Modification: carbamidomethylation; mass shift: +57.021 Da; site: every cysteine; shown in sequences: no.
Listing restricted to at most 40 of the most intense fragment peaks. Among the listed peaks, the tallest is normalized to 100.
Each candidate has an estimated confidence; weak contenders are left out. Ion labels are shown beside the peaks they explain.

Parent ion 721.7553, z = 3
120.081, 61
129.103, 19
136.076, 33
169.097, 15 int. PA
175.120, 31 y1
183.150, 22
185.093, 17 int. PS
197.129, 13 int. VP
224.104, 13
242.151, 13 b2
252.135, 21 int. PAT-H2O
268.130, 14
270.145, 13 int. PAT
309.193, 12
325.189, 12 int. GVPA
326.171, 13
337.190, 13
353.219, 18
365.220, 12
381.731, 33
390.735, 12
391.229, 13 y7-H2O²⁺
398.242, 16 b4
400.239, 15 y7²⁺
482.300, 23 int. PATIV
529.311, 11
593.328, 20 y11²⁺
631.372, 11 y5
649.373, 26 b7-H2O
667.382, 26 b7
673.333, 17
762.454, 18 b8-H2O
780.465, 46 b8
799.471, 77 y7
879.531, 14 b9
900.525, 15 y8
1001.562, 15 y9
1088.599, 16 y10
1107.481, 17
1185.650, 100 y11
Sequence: QLGVPATIVVPSTTPALTIER (confidence 98%)
Calculated mass: 2162.2311 Da | Mass error: +6.0 ppm | Matched intensity: 65% | Backbone bonds with an ion: 12 of 20 | Protein match: L-serine dehydratase/L-threonine deaminase (SDS, P20132) | Position in protein: 78-98 | Order not fixed by the main ion series: Q1-L2, G3-V4, P5-T7, P15-A16, L17-E20

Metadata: The sample is from Homo sapiens. Sample conditions: method: Q Exactive, LC-MS/MS. For digestion, trypsin was used. MS2 fragmentation method: HCD.